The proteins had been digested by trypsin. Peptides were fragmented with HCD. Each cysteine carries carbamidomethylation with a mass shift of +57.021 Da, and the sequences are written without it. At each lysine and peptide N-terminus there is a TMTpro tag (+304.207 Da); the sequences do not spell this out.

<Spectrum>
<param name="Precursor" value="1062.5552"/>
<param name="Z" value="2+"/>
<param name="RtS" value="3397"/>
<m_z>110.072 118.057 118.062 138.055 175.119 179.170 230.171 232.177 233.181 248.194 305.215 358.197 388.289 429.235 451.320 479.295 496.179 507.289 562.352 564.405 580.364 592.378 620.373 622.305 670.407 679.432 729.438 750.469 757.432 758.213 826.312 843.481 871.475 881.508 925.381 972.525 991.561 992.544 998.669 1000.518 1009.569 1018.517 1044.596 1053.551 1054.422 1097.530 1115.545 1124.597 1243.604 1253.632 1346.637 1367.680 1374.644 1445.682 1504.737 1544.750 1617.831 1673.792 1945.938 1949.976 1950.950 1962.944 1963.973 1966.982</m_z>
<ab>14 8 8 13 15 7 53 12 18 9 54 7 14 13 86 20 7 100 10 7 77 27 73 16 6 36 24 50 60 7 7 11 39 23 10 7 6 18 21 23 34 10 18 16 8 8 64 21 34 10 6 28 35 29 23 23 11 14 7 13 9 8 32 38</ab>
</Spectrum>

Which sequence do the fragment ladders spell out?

Since the precursor at m/z 1062.5552 has charge 2+, its neutral mass is 2123.096 Da.

Take water plus a proton (19.018) as the start and read the y series from the C-terminus:
y1 451.320: +432.302 = K(+304.21)
y2 580.364: +129.044 = E
y3 679.432: +99.068 = V
y4 750.469: +71.037 = A
y5 881.508: +131.039 = M
y6 1009.569: +128.061 = Q
y7 1124.597: +115.028 = D
y8 1253.632: +129.035 = E
y9 1367.680: +114.048 = N
y10 1504.737: +137.057 = H
y11 1617.831: +113.094 = L/I
From the last y ion up to MH+: 506.27 = maybe A + M, or D + S, after taking off the terminal +304.21; order not shown

b ladder (N-terminus first), start = proton (1.007):
b ion 507.289: +506.282 = maybe A + M, or D + S, after taking off the terminal +304.21; order not shown
b ion 620.373: +113.084 = L/I
b ion 757.432: +137.059 = H
b ion 871.475: +114.043 = N
b ion 1000.518: +129.043 = E
b ion 1115.545: +115.027 = D
b ion 1243.604: +128.059 = Q
b ion 1374.644: +131.040 = M
b ion 1445.682: +71.038 = A
b ion 1544.750: +99.068 = V
b ion 1673.792: +129.042 = E
From the final b ion to the full peptide (MH+, water subtracted): 432.30 = K(+304.21)

That gives [506.282]LHNEDQMAVEK; these steps do not settle the rest. L = Leu or Ile.

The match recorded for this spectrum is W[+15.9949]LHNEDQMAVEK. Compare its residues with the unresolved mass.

506.282 = [+304.2071]-W[+15.9949] (calculated 506.281)
The peptide's calculated mass is 2123.097 Da.

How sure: 90%
Peak annotations: H immonium (110.072); intact tag (305.215); y1 (451.320); a1 (479.295); internal HNED (496.179); b1 (507.289); y2-H2O (562.352); y2 (580.364); a2 (592.378); b2 (620.373); b7^2 (622.305); y3 (679.432); a3 (729.438); y4 (750.469); b3 (757.432); a4 (843.481); b4 (871.475); y5 (881.508); a5 (972.525); y6-H2O (991.561); y6-NH3 (992.544); b5 (1000.518); y6 (1009.569); p-H2O^2 (1053.551); b6-H2O (1097.530); b6 (1115.545); y7 (1124.597); b7 (1243.604); y8 (1253.632); y9 (1367.680); b8 (1374.644); b9 (1445.682); y10 (1504.737); b10 (1544.750); y11 (1617.831); b11 (1673.792)